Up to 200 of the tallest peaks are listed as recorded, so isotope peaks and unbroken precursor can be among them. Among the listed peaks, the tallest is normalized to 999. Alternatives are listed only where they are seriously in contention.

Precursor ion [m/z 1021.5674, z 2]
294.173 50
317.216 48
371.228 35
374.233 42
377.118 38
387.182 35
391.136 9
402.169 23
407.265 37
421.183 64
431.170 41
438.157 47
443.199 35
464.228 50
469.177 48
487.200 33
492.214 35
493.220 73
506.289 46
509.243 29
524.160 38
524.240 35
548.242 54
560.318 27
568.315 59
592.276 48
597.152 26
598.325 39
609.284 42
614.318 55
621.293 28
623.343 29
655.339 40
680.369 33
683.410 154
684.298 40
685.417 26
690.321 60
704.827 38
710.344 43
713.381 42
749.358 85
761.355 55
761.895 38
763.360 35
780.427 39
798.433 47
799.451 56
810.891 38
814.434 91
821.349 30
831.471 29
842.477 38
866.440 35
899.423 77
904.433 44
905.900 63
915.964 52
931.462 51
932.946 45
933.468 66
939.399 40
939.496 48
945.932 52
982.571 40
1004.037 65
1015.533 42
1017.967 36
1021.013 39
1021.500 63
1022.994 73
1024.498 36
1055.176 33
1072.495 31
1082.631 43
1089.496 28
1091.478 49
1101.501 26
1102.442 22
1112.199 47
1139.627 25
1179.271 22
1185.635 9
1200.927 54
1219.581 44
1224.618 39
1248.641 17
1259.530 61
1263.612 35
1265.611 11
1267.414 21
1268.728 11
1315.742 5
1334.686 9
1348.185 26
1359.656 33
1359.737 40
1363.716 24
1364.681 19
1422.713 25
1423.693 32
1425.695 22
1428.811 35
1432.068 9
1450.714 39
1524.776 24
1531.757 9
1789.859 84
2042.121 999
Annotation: 371.228 = b3, 407.265 = y3, 614.318 = b5, 680.369 = b12^2, 683.410 = y5, 761.895 = b13^2, 798.433 = y6, 814.434 = b7, 939.496 = b16-H2O^2, 982.571 = y8, 1359.737 = b12, 1428.811 = y12, 2042.121 = p
Proposed sequence: KLEQDTVFVLAN(+0.98)YILFK (very low, 35%); alternatively anything else (medium, 65%)

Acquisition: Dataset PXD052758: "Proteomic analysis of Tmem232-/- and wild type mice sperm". Sample: Mus musculus. Conditions of this sample: material: sperm from caudal epididymis; time: 8 weeks old; multiplexed genotypes: Tmem232 knockout and wild type. The peptides result from digestion with trypsin. Measured on timsTOF Pro. Charge deconvolution was applied to those fragments whose charge was readable.